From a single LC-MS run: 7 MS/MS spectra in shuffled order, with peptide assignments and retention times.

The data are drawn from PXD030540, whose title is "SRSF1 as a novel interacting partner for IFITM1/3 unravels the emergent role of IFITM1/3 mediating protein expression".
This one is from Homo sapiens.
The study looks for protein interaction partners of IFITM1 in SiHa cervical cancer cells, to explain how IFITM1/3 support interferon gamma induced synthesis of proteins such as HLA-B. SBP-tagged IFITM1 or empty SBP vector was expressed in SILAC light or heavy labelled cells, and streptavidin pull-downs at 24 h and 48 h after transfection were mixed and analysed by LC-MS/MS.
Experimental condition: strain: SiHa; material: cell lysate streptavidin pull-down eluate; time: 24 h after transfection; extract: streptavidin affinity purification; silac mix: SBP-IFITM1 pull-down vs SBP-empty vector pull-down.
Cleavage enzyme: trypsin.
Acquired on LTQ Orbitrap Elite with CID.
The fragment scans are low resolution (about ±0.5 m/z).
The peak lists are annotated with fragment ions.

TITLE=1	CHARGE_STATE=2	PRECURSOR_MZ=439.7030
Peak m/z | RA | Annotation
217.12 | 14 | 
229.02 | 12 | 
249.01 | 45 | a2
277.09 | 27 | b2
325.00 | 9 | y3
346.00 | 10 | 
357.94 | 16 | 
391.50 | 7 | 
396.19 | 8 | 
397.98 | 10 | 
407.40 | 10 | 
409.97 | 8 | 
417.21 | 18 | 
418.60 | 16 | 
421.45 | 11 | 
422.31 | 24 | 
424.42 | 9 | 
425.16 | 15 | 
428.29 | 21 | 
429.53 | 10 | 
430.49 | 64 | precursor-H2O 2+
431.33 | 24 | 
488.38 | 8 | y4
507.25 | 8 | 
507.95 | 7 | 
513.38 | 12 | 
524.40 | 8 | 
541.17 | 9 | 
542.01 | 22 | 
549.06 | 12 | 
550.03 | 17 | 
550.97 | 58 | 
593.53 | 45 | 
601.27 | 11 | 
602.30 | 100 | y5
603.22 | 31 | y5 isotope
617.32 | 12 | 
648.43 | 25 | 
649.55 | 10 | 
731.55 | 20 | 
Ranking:
1. FENYGDK(+6) (very likely)
RT (min): 29.1

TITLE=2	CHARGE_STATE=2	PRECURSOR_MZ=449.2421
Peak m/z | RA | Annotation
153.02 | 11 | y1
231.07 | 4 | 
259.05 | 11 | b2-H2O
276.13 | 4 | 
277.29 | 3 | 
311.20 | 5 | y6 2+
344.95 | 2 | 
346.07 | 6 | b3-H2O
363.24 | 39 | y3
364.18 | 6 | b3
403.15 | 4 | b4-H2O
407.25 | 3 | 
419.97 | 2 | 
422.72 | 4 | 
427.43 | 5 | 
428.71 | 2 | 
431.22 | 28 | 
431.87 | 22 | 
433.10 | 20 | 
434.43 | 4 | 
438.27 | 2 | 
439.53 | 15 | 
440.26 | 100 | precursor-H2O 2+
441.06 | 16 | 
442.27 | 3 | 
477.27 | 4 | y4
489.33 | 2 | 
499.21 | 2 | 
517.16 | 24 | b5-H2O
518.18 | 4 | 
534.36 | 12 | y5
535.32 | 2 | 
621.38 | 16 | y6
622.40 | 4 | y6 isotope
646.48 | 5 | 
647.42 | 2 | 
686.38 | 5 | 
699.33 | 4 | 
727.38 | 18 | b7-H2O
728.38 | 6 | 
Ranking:
1. EFSGNPIK(+6) (near certain)
RT (min): 36.5

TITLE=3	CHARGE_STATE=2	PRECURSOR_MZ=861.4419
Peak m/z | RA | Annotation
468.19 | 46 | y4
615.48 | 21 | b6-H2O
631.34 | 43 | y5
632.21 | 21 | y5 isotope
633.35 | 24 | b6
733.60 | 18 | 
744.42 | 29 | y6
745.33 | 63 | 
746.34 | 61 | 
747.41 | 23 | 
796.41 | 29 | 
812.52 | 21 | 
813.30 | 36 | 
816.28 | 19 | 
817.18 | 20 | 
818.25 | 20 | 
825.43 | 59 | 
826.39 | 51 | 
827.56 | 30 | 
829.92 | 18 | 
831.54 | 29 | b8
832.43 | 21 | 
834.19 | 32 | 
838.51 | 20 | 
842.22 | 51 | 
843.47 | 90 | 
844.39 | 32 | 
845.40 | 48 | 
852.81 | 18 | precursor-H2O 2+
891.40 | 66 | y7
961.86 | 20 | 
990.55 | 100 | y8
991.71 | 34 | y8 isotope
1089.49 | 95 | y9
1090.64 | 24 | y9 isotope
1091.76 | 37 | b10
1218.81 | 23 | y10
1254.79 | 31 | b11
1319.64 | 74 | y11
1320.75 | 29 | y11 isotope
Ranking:
1. FGVVTEVVM(ox)IYDAEK(+6) (near certain)
RT (min): 66.7

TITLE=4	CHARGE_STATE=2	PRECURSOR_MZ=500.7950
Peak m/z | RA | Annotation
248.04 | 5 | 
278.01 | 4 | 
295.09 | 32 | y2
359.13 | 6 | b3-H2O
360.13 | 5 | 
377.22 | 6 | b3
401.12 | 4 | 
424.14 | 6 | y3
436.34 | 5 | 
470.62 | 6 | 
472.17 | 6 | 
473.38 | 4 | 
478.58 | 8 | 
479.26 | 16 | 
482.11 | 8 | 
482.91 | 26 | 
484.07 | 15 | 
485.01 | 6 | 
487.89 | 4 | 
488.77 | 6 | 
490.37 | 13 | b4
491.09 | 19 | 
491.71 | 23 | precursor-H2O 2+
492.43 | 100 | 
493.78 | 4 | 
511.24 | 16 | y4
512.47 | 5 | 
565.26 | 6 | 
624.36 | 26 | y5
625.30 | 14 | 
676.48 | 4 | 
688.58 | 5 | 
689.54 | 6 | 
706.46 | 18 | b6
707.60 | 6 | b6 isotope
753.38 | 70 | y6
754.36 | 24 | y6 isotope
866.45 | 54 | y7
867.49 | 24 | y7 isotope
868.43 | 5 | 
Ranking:
1. K(+6)LELSENR(+6) (near certain)
RT (min): 28.8

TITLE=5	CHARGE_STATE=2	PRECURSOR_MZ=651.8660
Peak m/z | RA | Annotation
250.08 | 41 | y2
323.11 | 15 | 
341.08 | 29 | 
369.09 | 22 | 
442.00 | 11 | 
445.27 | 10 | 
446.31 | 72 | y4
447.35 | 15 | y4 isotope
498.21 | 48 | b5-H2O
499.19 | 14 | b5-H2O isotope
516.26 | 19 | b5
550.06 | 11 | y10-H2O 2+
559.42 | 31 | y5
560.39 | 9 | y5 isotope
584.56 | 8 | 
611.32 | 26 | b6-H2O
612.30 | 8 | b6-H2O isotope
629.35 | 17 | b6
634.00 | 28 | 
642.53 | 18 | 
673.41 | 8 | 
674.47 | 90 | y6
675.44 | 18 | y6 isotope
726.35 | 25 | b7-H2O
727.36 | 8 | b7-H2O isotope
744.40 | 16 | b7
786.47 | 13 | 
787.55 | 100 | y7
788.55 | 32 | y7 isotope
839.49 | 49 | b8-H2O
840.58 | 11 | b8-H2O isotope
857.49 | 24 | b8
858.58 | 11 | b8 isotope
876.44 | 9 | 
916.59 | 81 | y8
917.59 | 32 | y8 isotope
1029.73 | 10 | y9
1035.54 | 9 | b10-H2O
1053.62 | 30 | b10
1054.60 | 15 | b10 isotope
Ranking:
1. EGSIEIDIPVPK(+6) (near certain)
RT (min): 60.2

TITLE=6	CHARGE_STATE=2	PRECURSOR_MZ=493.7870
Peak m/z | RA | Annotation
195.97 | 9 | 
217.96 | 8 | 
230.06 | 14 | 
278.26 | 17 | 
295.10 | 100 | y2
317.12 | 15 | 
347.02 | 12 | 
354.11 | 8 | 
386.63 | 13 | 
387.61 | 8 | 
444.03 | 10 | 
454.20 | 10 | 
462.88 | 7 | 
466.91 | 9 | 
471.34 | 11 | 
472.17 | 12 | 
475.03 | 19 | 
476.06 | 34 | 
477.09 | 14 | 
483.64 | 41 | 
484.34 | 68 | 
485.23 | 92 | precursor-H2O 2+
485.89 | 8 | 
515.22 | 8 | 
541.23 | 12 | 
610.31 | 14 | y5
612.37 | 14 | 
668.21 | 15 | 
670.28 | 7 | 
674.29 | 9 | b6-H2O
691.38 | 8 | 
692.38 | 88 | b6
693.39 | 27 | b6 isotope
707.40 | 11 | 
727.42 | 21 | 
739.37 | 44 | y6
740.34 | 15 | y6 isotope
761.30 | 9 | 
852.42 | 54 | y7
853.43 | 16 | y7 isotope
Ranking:
1. K(+6)LELSDNR(+6) (near certain)
RT (min): 28.7

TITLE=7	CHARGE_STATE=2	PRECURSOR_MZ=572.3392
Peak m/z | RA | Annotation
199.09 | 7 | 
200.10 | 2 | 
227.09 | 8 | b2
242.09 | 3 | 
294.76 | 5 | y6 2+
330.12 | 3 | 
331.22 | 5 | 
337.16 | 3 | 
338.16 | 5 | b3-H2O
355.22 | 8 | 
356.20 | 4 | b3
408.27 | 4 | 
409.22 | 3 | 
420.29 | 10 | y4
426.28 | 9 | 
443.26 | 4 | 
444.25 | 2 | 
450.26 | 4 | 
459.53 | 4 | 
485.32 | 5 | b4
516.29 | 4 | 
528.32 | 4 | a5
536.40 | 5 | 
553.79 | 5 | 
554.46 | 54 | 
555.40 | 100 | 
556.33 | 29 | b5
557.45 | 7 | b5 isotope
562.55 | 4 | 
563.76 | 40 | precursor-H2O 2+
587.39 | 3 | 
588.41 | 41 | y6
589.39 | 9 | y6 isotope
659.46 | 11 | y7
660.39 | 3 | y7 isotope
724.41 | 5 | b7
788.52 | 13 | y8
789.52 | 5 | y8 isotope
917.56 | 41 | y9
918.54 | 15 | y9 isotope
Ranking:
1. IIEEAPAPGIK(+6) (near certain)
RT (min): 42.4